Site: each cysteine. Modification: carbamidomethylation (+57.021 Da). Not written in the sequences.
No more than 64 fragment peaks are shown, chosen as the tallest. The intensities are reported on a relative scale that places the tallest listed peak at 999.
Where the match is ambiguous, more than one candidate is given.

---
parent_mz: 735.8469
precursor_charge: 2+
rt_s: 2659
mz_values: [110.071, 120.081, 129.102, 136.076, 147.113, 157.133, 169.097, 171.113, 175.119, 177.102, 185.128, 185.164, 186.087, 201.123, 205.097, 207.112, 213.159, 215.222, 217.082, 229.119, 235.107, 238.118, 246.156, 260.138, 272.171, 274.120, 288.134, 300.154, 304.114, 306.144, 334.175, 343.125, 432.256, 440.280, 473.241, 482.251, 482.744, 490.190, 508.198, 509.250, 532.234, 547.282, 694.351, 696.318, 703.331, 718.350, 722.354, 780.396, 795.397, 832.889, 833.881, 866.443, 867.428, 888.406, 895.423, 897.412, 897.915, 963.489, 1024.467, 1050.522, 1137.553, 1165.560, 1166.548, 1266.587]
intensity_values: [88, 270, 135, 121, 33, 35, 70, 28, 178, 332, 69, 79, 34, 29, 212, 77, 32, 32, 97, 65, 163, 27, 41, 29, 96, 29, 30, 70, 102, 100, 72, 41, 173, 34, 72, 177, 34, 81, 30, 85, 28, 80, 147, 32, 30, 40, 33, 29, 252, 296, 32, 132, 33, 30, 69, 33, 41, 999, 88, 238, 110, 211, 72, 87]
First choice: GFTDSPATFDSVAR
Chance of being right: 0.99
Mods: none
Elemental formula: C64H95N17O23
Precursor error: +0.4 ppm
From protein: Ribonuclease J (rnj, Q0RDU7)
Protein's organism: Frankia alni
Precursor neutral mass: 1469.679 Da
Stretches of unproven order: G1-F2, S11-V12
Assignments:
120.081  imm(F)
169.097  int. PA
171.113  int. VA
175.119  y1
177.102  a2
205.097  b2
217.082  int. TD
246.156  y2
288.134  b3-H2O
304.114  int. TDS
306.144  b3
432.256  y4
473.241  y9-H2O++
482.251  y9++
490.190  b5-H2O
508.198  b5
547.282  y5
694.351  y6
795.397  y7
866.443  y8
963.489  y9
1050.522  y10
1165.560  y11
1266.587  y12

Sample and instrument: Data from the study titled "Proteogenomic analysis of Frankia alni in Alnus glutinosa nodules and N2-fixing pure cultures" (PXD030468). Sample: Frankia alni. Experimental condition: strain: ACN14a. Digest: trypsin. Recorded on Q Exactive HF.